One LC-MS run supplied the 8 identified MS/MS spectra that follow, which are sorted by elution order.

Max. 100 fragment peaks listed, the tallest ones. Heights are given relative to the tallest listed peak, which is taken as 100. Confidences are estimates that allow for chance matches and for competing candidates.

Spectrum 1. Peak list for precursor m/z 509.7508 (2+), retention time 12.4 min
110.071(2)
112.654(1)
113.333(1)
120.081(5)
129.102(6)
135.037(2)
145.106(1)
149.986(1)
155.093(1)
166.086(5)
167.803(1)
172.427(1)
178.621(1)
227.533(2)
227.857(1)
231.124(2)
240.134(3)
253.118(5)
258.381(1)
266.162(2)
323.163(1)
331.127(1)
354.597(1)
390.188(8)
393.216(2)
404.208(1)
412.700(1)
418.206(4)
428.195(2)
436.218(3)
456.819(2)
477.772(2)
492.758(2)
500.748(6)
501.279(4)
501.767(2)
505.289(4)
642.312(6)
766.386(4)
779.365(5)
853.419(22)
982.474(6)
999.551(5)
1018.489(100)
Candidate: [Gln->pyro-Glu]-QKHKSSSSF (0.99)
From protein: Mitogen-activated protein kinase kinase kinase kinase 4 (MAP4K4, O95819)
Residues: 848-856
Observed mass: 1017.487 Da
Marked peaks:
110.071 Imm-H
120.081 Imm-F
166.086 y1
240.134 b2
253.118 y2
390.188 y7^2
418.206 b8-H2O^2
500.748 precursor-H2O^2
505.289 b4
642.312 y6
766.386 b7
779.365 y7
853.419 b8

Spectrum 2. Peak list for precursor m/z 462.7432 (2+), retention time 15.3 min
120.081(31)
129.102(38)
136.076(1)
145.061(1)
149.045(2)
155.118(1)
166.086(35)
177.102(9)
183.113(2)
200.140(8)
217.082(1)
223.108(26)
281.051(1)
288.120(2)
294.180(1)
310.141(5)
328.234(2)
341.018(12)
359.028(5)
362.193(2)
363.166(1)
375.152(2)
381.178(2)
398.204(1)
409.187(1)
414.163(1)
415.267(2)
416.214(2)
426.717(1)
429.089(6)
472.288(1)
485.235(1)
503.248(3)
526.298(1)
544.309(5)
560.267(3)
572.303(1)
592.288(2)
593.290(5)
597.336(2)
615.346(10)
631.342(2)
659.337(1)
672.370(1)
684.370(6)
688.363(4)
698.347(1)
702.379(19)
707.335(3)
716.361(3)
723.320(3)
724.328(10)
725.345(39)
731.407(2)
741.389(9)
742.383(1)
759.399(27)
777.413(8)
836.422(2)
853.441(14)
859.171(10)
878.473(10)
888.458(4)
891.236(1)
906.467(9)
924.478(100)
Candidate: AKKSEASGF (0.99)
Observed mass: 923.472 Da
Marked peaks:
120.081 Imm-F
145.061 internal SG
166.086 y1
183.113 b2-NH3
200.140 b2
217.082 internal SE
223.108 y2
288.120 internal SEA
310.141 y3
328.234 b3
363.166 y4-H2O
375.152 internal SEAS
381.178 y4
415.267 b4
416.214 internal KSEA
526.298 b5-H2O
544.309 b5
597.336 b6-H2O
615.346 b6
684.370 b7-H2O
702.379 b7
707.335 y7-H2O
725.345 y7
731.407 a8
741.389 b8-H2O
759.399 b8
836.422 y8-NH3
853.441 y8
924.478 precursor

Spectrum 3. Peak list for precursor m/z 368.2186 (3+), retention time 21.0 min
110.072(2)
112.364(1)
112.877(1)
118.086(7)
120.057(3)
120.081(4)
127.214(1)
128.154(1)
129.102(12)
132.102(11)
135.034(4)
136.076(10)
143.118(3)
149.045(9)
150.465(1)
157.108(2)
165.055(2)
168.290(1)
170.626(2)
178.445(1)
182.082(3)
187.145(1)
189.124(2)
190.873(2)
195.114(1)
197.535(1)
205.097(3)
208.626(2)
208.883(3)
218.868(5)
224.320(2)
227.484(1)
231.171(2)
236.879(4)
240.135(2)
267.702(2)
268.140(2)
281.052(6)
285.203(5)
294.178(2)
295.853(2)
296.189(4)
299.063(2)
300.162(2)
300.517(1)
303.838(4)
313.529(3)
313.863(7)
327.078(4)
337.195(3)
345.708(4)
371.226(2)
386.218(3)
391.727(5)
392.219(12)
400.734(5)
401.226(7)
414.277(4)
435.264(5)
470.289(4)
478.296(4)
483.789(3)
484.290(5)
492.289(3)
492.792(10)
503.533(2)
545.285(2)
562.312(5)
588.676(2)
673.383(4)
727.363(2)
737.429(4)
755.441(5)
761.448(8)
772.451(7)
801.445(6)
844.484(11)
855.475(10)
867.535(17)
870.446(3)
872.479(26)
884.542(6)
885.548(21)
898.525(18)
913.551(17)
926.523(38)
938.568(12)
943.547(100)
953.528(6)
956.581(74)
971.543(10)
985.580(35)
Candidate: RKMEKQAVL (0.90)
From protein: Zinc finger protein 366 (ZNF366, Q8N895)
Residues: 733-741
Observed mass: 1101.634 Da
Marked peaks:
132.102 y1
208.626 b3^2
231.171 y2
285.203 b2
337.195 b5^2
392.219 b6-H2O^2
401.226 b6^2
545.285 b4
673.383 b5
801.445 b6
844.484 a7
872.479 b7
943.547 a8
953.528 b8-H2O
971.543 b8

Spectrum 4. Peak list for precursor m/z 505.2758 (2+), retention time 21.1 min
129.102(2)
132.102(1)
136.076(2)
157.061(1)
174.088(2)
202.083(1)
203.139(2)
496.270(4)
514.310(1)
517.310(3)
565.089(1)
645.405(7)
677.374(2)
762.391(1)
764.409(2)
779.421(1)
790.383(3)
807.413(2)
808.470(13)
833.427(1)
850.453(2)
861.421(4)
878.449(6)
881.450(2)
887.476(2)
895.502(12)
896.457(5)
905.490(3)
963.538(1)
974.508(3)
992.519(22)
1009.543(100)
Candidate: NSYKRSAAL (0.99)
Observed mass: 1008.537 Da
Marked peaks:
132.102 y1
136.076 Imm-Y
174.088 a2
202.083 b2
203.139 y2
496.270 precursor-H2O^2
517.310 y5
645.405 y6
779.421 a7
790.383 b7-NH3
807.413 b7
808.470 y7
850.453 a8
861.421 b8-NH3
878.449 b8
895.502 y8
1009.543 precursor

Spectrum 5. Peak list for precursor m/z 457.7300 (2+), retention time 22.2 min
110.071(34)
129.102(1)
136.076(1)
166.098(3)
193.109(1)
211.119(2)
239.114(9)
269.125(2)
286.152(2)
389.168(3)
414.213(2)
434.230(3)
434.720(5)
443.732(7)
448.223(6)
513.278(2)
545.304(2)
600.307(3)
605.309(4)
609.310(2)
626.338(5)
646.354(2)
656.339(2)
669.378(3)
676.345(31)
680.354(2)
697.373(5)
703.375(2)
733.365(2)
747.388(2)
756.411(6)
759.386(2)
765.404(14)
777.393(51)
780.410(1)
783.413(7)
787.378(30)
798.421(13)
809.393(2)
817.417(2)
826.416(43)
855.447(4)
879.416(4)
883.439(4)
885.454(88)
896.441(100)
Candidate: HTALRGEM (0.99)
From protein: Spectrin beta chain, non-erythrocytic 2 (SPTBN2, O15020)
Residues: 683-690
Observed mass: 913.445 Da
Marked peaks:
110.071 Imm-H
211.119 a2
239.114 b2
605.309 y5
676.345 y6
747.388 b7-H2O
759.386 y7-H2O
765.404 b7
777.393 y7

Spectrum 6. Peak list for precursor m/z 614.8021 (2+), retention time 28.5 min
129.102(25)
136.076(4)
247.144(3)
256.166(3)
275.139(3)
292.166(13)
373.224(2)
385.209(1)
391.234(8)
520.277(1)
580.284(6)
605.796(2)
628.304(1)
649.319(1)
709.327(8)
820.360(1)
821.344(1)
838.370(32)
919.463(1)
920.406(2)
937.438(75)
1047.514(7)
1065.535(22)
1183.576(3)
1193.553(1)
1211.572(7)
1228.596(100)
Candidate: YKVEENRQY (0.99)
From protein: Calpain-5 (CAPN5, O15484)
Residues: 429-437
Observed mass: 1227.590 Da
Marked peaks:
136.076 Imm-Y
275.139 b2-NH3
292.166 b2
373.224 b3-H2O
391.234 b3
520.277 b4
580.284 y4
605.796 precursor-H2O^2
649.319 b5
709.327 y5
820.360 y6-H2O
821.344 y6-NH3
838.370 y6
919.463 b7
920.406 y7-NH3
937.438 y7
1047.514 b8
1065.535 y8
1228.596 precursor

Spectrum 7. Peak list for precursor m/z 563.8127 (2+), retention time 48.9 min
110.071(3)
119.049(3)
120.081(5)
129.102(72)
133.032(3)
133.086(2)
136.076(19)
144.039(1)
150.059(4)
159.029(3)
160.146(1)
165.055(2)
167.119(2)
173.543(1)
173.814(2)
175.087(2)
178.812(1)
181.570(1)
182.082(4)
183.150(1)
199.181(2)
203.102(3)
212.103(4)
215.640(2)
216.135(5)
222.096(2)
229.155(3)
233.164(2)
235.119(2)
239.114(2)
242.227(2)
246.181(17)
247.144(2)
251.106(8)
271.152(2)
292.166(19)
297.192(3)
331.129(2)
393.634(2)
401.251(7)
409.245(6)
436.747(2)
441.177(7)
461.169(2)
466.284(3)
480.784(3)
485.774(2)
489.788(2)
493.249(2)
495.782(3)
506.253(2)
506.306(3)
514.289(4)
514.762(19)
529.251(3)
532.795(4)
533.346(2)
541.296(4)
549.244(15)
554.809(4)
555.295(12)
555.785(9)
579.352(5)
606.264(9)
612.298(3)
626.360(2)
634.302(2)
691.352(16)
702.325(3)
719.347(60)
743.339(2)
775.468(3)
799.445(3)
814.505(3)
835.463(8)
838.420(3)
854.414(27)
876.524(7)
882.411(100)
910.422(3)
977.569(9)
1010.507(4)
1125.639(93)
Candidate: YKKILETTM (0.90)
From protein: Synergin gamma (SYNRG, Q9UMZ2)
Residues: 303-311
Observed mass: 1125.611 Da
Marked peaks:
136.076 Imm-Y
150.059 y1
251.106 y2
292.166 b2
533.346 b4
554.809 precursor-H2O^2
555.295 precursor-NH3^2
775.468 b6
835.463 y7
876.524 b7
977.569 b8
Probably co-isolated: NRYDGIYKV, charge 2, m/z 564.30; its peaks: y2 246.181, b2 271.152, y3 409.245, b4 549.244, y5 579.352, b5 606.264, b6 719.347, b7 882.411, b8 1010.507

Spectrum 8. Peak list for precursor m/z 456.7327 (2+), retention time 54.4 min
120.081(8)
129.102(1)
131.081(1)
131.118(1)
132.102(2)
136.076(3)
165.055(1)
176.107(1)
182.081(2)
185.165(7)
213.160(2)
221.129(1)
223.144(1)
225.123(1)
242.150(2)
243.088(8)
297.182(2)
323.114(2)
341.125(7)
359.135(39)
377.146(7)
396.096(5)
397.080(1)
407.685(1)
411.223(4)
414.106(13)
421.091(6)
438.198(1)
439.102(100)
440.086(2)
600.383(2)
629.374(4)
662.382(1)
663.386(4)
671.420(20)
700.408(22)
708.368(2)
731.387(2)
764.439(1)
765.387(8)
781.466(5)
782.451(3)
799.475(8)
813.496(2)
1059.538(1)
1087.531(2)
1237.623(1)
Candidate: FGGERIAY (0.90)
From protein: Diamine oxidase [copper-containing] (AOC1, P19801)
Residues: 341-348
Observed mass: 911.451 Da
Marked peaks:
120.081 Imm-F
136.076 Imm-Y
182.081 y1
708.368 y6
731.387 b7
765.387 y7

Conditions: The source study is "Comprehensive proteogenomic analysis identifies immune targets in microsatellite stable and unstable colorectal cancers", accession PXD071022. The sample material stems from Homo sapiens. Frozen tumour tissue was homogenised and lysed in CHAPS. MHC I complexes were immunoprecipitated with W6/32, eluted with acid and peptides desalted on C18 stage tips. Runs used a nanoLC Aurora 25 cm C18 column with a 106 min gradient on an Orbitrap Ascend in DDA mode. Sample details: material: primary tumor tissue (colon); clinical group: colorectal adenocarcinoma; extract: HLA class I peptides (W6/32 immunoprecipitation). Prep note: protease digestion skipped. Run on Orbitrap Ascend.